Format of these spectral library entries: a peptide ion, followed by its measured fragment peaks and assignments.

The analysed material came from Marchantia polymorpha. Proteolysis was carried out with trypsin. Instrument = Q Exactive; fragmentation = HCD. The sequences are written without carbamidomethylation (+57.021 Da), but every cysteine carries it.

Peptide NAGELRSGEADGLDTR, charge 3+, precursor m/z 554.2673
102.056   13 E immonium
113.071   11
120.081   12
129.103   17
141.066   21
147.076   7
158.093   70 a2+
173.093   8
173.129   8
175.119   10 y1+
177.103   11
185.166   7
186.088   29 b2+
187.072   8 internal-GE
201.124   10
205.097   17
211.145   53
213.161   10
227.176   10
260.162   8
267.963   8
276.167   100 y2+
313.122   8
318.136   8
334.138   14
335.144   19
391.195   10 y3+
561.299   20 y5+
645.328   20 y12++
676.323   10 y6+
709.846   9 y13++
729.351   11 y7-H2O+
738.359   64 y14++
747.360   8 y7+
773.869   11 y15++
774.377   13 y15++ isotope
778.876   17
779.372   18
915.411   9 y9-H2O+
1200.536   10
Reliability: near certain, 99%

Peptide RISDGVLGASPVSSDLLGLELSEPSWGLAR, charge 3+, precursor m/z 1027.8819
120.081   11
136.076   10
169.134   7
171.112   12 internal-LG
175.118   10 y1+
200.140   11
201.124   7 internal-IS
215.139   8 internal-LE-CO
228.133   13
243.134   8 internal-LE
246.155   12 y2+
262.086   15
300.155   7 internal-GLE
375.170   10
413.238   7 internal-LGLE
416.261   15 y4+
472.251   8 b4+
486.214   9
488.254   7
628.344   13 b6+
721.367   13 b15++
741.428   19 b7+
777.908   14 b16++
786.425   100 y7+
788.420   10
834.439   7 b17++
862.964   10 b18++
863.463   12 b18++ isotope
869.483   22 b9+
915.470   30 y8+
919.495   7 b19++
956.512   23 b10+
984.517   8
1002.500   48 y9+
1115.586   18 y10+
1152.634   11 b12+
1153.620   7
1244.624   16 y11+
1414.745   11 y13+
1465.743   9
Reliability: near certain, 99%

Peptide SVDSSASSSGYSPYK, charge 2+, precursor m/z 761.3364
120.082   11
129.103   14 y1-H2O+
136.076   12 Y immonium
159.077   18 internal-SA
159.113   100 a2+
187.108   48 b2+
203.068   10 internal-DS
211.145   15
229.157   12
244.092   10
244.130   11
244.167   23
261.047   11
272.089   12
290.171   14
302.135   18 b3+
325.081   9
337.086   10
339.100   12
341.184   11
342.090   9
344.105   21
350.095   23
352.109   30
355.034   21
370.119   10
407.231   39 y3+
410.243   14
428.254   43
494.261   18 y4+
575.318   13
708.389   12
714.338   17 y6+
801.377   14 y7+
888.399   19 y8+
975.443   29 y9+
1046.476   17 y10+
1133.508   14 y11+
1134.495   10
1335.553   18 y13+
Reliability: near certain, 99%

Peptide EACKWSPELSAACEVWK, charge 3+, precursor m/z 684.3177
102.055   21 a1+
110.072   27
120.081   28
129.102   49 y1-H2O+
130.065   56
131.082   26 internal-SA-CO
133.043   29 C(cam) immonium
136.076   46
147.113   29 y1+
156.077   23
159.077   27 internal-SA
159.092   94 W immonium
173.092   26 a2+
173.129   29 internal-LS-CO
199.180   29
201.124   28 internal-LS
203.104   20
221.114   27
227.103   67 internal-PE
227.176   21
237.135   19
245.114   74 b4++
333.193   72 y2+
340.259   30
361.119   20 b3+
504.795   29
571.319   29
577.796   21
578.298   27
645.315   29 y11++
721.337   40 y5+
744.314   49 b6-H2O+
762.323   24 b6+
771.390   35
792.372   100 y6+
863.411   55 y7+
950.442   86 y8+
970.405   35 b8-H2O+
988.412   25 b8+
1063.509   20
Reliability: near certain, 99%

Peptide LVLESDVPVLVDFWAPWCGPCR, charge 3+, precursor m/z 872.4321
120.081   54 F immonium
130.065   13
132.081   5
136.076   7
159.092   66 W immonium
173.093   9
175.119   6 y1+
185.165   23 a2+
197.129   7 internal-VP
213.160   24 b2+
243.135   5 internal-LE
256.145   8 internal-PW-CO
284.139   8 internal-PW
310.212   9 internal-PVL
317.109   8
326.244   5 b3+
328.187   12 internal-LVD
409.282   6 internal-VPVL
432.202   5 y3+
466.697   41 y7++
489.223   15 y4+
502.213   7 y8++
524.309   19 b5-H2O+
533.319   8
544.263   7
643.331   5
649.256   18 y5+
657.346   11 b6+
738.401   5 b7-H2O+
756.415   20 b7+
835.333   10 y6+
920.459   5
932.388   100 y7+
934.381   20
952.541   11 b9+
1003.425   35 y8+
1005.410   6
1065.609   5 b10+
1189.510   13 y9+
1451.581   5 y11+
Reliability: near certain, 99%